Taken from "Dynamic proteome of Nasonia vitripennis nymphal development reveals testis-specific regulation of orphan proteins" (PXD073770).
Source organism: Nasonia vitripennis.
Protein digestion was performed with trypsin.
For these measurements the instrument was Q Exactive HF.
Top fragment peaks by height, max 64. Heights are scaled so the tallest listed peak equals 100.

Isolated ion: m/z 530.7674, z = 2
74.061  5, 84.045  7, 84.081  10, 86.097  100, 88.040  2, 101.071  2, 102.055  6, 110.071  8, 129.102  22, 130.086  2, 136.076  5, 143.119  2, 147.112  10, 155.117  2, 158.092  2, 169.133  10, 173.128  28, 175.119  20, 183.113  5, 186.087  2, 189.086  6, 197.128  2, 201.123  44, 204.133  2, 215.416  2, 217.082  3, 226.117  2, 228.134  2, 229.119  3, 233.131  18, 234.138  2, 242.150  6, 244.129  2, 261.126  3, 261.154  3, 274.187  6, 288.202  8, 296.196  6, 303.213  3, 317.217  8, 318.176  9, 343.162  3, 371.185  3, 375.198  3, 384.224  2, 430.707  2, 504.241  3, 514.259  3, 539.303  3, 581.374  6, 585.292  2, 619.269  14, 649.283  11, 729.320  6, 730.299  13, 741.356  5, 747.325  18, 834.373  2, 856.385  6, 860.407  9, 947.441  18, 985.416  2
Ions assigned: 147.112 [y1 +K] | 261.154 [y2 +N] | 375.198 [y3 +N] | 504.241 [y4 +E] | 619.269 [y5 +D] | 747.325 [y6 +Q] | 860.407 [y7 +I] | 430.707 [y7++] | 947.441 [y8 +S] | 201.123 [b2 +IS] | 129.102 [y1-H2O] | 130.086 [y1-NH3] | 244.129 [y2-NH3] | 729.320 [y6-H2O] | 730.299 [y6-NH3] | 183.113 [b2-H2O] | 296.196 [b3-H2O] | 173.128 [a2] | 242.150 [internal IQ] | 84.045 [imm(E-H2O)] | 84.081 [imm(K-NH3)] | 86.097 [imm(L/I)] | 88.040 [imm(D)] | 101.071 [imm(Q)] | 102.055 [imm(E)]
Hits:
1) ISIQDENNK - 0.99
Calculated monoisotopic mass: 1059.5197 Da; Observed mass: 1059.520 Da